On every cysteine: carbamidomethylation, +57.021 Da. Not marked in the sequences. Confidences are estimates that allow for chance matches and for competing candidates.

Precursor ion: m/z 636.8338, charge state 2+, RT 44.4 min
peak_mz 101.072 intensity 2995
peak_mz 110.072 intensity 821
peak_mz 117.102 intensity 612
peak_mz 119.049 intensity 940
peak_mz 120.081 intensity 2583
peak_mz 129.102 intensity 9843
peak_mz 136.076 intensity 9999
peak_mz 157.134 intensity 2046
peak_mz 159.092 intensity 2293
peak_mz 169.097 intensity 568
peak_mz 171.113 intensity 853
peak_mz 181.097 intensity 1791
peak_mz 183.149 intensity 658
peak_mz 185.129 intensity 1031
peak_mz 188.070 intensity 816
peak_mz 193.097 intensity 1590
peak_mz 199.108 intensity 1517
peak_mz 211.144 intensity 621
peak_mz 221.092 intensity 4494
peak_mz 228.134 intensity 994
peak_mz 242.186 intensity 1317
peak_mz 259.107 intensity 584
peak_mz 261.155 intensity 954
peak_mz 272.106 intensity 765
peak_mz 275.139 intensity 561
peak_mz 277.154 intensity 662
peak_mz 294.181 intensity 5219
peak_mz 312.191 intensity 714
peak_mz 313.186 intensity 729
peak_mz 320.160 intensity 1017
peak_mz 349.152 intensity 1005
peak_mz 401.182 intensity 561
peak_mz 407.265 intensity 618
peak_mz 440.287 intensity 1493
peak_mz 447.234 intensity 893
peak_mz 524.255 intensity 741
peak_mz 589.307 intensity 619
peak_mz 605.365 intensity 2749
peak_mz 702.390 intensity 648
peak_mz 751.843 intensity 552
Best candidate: YGVQGYPTIKF 0.99
Modified residues: none
Molecular formula: C62H89N13O16
Error: -1.6 ppm
Explained intensity: 60%
Bond coverage: 5 of 10
Termini: one end was not made by the enzyme
Order not fixed by the main ion series: Y1-G2, Q4-Y6, P7-T8, K10-F11
Identified fragments:
peak_mz 101.072 intensity 2995 id immonium Q
peak_mz 110.072 intensity 821 id ?
peak_mz 117.102 intensity 612 id ?
peak_mz 119.049 intensity 940 id ?
peak_mz 120.081 intensity 2583 id immonium F
peak_mz 129.102 intensity 9843 id ?
peak_mz 136.076 intensity 9999 id immonium Y
peak_mz 157.134 intensity 2046 id ?
peak_mz 159.092 intensity 2293 id ?
peak_mz 169.097 intensity 568 id ?
peak_mz 171.113 intensity 853 id PT-CO internal
peak_mz 181.097 intensity 1791 id PT-H2O internal
peak_mz 183.149 intensity 658 id ?
peak_mz 185.129 intensity 1031 id ?
peak_mz 188.070 intensity 816 id ?
peak_mz 193.097 intensity 1590 id a2
peak_mz 199.108 intensity 1517 id PT internal
peak_mz 211.144 intensity 621 id ?
peak_mz 221.092 intensity 4494 id b2
peak_mz 228.134 intensity 994 id VQ internal
peak_mz 242.186 intensity 1317 id IK internal
peak_mz 259.107 intensity 584 id ?
peak_mz 261.155 intensity 954 id ?
peak_mz 272.106 intensity 765 id ?
peak_mz 275.139 intensity 561 id ?
peak_mz 277.154 intensity 662 id y2-NH3
peak_mz 294.181 intensity 5219 id y2
peak_mz 312.191 intensity 714 id PTI internal
peak_mz 313.186 intensity 729 id ?
peak_mz 320.160 intensity 1017 id b3
peak_mz 349.152 intensity 1005 id QGY internal
peak_mz 401.182 intensity 561 id ?
peak_mz 407.265 intensity 618 id y3
peak_mz 440.287 intensity 1493 id PTIK internal
peak_mz 447.234 intensity 893 id ?
peak_mz 524.255 intensity 741 id ?
peak_mz 589.307 intensity 619 id ?
peak_mz 605.365 intensity 2749 id y5
peak_mz 702.390 intensity 648 id ?
peak_mz 751.843 intensity 552 id ?

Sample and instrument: The sample material stems from Macrostomum lignano. Conditions of this sample: strain: DV1. Enzyme: trypsin. Instrument and fragmentation method: Q Exactive, HCD.